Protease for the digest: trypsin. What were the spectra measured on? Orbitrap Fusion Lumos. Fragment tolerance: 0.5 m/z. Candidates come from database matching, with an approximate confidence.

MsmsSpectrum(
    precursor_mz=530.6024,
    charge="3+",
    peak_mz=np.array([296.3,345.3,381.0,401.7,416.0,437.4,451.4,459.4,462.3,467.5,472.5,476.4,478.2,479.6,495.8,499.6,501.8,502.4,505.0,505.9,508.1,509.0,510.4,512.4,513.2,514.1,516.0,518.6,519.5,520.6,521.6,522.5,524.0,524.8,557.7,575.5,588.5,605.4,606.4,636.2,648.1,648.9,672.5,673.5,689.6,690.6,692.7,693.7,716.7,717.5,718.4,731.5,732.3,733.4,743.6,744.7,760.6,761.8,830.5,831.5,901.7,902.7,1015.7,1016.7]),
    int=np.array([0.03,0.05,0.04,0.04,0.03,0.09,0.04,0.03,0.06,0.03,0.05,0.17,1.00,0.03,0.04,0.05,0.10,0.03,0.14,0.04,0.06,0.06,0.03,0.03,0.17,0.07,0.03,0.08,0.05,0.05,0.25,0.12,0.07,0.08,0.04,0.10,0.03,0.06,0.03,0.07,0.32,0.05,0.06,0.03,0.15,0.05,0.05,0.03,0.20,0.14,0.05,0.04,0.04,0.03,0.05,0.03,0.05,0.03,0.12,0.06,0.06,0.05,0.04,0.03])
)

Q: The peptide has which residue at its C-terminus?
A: Lysine [K].

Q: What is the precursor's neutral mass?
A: In daltons, 1588.785, from (m/z − 1.00728) × 3.

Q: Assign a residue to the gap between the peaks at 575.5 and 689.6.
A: gap=114.1; residue=asparagine (N); residue mass=114.0

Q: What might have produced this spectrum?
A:
  SAHYEELANVSNKK: confident

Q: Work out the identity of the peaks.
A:
296.3 b3
381.0 y7 2+
416.0 b7 2+
437.4 y8 2+
451.4 b8 2+
476.4 y4
478.2 y12 3+
501.8 y13 3+ or y9 2+
524.8 parent-H2O 3+
575.5 y5
588.5 b5
648.1 y11 2+
672.5 y6-NH3
673.5 y6-NH3 isotope
689.6 y6
690.6 y6 isotope
716.7 y12 2+
760.6 y7
761.8 y7 isotope
830.5 b7
831.5 b7 isotope
901.7 b8
1015.7 b9
1016.7 b9 isotope

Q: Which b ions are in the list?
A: b3, b5, b7, b8 and b9.

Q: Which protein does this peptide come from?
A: Uncharacterized protein (SELMODRAFT_425597, D8STM0), residues 682 to 695.

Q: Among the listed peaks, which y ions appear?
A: y4, y5, y6, y7, y8, y11 and y12.